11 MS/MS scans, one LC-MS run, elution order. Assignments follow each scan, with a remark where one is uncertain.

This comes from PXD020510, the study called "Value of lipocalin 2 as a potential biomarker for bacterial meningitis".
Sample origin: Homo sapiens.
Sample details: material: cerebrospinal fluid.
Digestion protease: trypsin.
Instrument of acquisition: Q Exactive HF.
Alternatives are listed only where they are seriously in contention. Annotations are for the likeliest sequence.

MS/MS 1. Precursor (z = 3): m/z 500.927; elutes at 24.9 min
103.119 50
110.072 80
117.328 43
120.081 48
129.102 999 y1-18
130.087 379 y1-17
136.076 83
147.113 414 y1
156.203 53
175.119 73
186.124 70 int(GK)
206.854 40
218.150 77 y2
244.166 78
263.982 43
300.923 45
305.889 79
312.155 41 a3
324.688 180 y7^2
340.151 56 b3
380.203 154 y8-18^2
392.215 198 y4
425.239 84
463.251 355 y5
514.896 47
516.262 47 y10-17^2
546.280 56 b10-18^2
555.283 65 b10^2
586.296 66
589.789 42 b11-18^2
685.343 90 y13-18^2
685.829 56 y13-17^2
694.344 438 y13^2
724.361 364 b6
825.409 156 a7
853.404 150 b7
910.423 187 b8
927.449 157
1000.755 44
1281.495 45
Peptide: LD(-h2o)ELRDEGKASSAK
Confidence: toss-up
Also possible: LDE(-h2o)LRDEGKASSAK [long shot]; LDELRD(-h2o)EGKASSAK [long shot]; LDELRDE(-h2o)GKASSAK [long shot]
Localization is not certain.

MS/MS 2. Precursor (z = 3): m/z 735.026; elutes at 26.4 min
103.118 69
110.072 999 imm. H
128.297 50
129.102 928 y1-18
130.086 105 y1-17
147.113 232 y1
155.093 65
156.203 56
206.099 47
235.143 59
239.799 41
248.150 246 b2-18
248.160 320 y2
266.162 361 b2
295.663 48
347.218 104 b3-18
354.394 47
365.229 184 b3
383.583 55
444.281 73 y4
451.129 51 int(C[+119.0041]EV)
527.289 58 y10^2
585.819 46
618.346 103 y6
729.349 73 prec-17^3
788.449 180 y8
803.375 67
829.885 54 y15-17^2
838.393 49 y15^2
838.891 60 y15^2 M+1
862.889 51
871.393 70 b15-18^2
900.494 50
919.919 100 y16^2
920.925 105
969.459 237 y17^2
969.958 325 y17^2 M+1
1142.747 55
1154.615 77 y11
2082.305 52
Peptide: HKVYAC[+119.0041]EVTHQGLSSPVTK
Confidence: long shot

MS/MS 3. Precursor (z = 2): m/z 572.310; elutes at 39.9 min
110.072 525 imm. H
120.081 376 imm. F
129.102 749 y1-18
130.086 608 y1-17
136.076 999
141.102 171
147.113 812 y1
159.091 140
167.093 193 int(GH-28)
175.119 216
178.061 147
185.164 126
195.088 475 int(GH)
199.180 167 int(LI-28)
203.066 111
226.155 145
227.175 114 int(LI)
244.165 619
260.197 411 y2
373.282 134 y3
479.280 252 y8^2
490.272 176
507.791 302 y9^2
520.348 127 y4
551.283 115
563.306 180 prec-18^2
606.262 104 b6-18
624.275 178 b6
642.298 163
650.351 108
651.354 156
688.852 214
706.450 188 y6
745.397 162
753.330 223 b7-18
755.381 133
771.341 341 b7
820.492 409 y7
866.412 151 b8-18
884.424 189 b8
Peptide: Q(deam)GHNSVFLIK
Confidence: near certain

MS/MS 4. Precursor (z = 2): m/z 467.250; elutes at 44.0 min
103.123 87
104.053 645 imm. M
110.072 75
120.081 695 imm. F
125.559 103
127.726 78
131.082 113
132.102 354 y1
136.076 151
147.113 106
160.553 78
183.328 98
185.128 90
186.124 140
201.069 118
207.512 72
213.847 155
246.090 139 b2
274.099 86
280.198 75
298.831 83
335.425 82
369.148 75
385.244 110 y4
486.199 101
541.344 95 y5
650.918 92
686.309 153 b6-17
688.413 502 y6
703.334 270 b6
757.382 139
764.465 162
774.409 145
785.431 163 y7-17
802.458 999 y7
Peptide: MNFRPGVL
Confidence: near certain

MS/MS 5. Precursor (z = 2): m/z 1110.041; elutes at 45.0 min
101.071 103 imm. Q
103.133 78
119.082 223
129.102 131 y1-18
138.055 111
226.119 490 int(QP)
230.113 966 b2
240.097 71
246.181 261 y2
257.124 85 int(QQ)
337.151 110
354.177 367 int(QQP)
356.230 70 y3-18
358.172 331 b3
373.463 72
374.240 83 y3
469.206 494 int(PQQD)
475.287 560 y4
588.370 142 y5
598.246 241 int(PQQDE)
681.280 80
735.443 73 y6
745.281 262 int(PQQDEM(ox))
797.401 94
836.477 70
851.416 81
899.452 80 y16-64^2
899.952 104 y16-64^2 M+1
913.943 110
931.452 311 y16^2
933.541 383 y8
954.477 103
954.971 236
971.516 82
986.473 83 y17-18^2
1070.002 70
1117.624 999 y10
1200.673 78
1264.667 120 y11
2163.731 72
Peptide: TQQPQQDEM(ox)PSPTFLTQVK
Confidence: near certain

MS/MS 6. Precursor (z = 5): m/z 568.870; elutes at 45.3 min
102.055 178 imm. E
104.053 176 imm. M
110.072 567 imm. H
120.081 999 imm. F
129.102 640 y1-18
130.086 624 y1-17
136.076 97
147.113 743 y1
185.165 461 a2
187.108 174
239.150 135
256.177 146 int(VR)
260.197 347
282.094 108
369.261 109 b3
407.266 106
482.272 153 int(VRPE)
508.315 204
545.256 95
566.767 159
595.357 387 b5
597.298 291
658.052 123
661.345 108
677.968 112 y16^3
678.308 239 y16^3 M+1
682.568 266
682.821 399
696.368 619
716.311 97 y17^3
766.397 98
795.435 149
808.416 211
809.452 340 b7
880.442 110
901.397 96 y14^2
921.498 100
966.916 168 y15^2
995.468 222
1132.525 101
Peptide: LVRPEVDVMC[+119.0041]TAFHDNEETFLKK
Confidence: long shot

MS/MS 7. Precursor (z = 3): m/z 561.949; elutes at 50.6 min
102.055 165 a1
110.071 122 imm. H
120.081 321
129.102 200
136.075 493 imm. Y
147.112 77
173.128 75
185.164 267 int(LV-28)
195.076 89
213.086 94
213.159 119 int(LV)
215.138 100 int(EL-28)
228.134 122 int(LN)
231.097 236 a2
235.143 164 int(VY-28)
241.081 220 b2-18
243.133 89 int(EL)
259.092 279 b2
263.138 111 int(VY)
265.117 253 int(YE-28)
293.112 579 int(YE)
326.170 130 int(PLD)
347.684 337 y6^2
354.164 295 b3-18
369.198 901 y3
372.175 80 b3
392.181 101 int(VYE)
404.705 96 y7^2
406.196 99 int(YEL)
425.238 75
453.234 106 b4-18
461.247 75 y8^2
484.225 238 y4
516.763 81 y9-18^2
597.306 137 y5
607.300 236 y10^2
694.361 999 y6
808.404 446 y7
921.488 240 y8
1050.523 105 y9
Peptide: EELVYELNPLDHRG
Confidence: near certain

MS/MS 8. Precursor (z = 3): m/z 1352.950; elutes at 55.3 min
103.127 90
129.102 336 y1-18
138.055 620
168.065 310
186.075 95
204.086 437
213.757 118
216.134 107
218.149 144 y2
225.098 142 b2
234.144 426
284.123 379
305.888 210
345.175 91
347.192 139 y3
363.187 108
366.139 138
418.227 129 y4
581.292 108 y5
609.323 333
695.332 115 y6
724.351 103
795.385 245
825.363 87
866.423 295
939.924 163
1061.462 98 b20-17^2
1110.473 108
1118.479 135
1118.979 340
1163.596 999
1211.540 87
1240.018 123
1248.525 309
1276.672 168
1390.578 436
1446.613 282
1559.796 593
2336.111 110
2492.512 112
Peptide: SHCIAEVENDEM[+15.9949]PADLPSLAADFVESKDVCKNYAEAK as its M+2 isotope
Confidence: toss-up
Also possible: SHCIAEVEN[+0.9840]DEM[+15.9949]PADLPSLAADFVESKDVCKNYAEAK as its M+1 isotope [long shot]
A deamidated peptide is hard to tell from a heavier isotope of the unmodified one.

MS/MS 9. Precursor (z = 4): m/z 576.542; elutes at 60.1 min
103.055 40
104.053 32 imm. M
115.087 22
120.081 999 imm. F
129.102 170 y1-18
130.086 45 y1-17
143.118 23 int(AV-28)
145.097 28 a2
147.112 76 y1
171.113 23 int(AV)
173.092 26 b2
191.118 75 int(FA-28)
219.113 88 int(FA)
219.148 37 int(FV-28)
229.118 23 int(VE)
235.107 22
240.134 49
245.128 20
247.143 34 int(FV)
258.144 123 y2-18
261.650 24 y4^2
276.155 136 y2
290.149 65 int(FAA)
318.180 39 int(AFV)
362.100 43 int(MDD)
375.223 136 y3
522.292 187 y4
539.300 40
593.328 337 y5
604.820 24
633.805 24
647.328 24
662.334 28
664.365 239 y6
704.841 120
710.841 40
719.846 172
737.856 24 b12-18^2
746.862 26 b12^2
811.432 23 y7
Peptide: ATK(hex)EQLKAVMDDFAAFVEK
Confidence: long shot
Also possible: ATKEQLK(hex)AVMDDFAAFVEK [long shot]
Localization is not certain.

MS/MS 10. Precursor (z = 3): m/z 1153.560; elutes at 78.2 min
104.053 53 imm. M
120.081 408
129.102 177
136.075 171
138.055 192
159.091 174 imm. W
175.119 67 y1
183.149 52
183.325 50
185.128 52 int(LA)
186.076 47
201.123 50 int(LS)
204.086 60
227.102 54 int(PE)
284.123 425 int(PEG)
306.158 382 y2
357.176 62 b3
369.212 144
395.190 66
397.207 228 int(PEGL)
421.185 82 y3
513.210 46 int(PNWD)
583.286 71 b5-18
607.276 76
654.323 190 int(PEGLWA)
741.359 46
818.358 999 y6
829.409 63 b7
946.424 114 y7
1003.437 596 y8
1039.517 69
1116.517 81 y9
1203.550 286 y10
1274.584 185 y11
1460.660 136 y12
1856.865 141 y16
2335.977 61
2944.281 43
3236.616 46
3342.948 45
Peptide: QLDMLDLSNNSLASVPEGLWASLGQPNWDMR as its M+1 isotope
Confidence: likely
Also possible: QLDMLDLSNN(deam)SLASVPEGLWASLGQPNWDMR [long shot]; QLDMLDLSN(deam)NSLASVPEGLWASLGQPNWDMR [long shot]
A deamidated peptide is hard to tell from a heavier isotope of the unmodified one.

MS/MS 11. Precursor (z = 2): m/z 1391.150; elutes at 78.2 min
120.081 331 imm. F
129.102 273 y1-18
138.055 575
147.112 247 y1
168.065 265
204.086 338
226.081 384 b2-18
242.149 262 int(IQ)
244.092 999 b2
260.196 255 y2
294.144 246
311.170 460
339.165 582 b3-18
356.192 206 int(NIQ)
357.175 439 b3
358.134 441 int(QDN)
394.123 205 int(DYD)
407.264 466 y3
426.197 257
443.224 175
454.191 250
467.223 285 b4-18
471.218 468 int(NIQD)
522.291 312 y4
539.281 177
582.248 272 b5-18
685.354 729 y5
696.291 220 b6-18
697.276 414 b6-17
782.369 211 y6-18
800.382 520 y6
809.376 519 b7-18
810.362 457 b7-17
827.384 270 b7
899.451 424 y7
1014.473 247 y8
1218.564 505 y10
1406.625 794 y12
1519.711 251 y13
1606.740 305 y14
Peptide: ENIQDNISLFSLGMGFDVDYDFLK as its M+1 isotope
Confidence: near certain